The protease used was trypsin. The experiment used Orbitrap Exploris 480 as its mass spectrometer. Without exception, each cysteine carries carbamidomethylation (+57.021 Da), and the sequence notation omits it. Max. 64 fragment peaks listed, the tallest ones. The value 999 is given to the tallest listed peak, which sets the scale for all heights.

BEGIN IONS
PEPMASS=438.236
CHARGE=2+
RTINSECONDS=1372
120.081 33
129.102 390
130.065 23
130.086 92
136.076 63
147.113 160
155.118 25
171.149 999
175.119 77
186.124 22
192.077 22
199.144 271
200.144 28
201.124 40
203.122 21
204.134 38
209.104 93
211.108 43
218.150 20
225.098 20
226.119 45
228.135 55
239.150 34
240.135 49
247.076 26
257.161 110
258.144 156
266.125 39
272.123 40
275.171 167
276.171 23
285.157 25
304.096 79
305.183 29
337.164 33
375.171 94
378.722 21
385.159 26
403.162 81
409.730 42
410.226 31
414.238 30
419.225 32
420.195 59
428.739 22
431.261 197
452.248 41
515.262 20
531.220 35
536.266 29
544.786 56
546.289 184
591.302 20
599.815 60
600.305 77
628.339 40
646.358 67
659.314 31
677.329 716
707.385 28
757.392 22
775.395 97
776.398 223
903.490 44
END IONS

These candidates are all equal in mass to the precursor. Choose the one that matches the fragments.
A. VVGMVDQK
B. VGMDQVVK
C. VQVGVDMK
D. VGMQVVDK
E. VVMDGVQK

Chosen: E (VVMDGVQK). b and y ions matched in the spectrum: 5 for A, 4 for B, 3 for C, 3 for D and 7 for E.

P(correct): 0.99
Annotated peaks: 171.15 a2, 677.33 y6, 129.10 y1-H2O, 199.14 b2, 776.40 y7, 431.26 y4, 546.29 y5, 275.17 y2, 147.11 y1, 258.14 y2-NH3, 257.16 y2-H2O, 130.09 y1-NH3, 403.16 VMDG internal, 304.10 MDG internal, 228.14 VQ internal, 272.12 DGV internal, 659.31 y6-H2O, 414.24 y4-NH3, 247.08 MD internal, 285.16 GVQ internal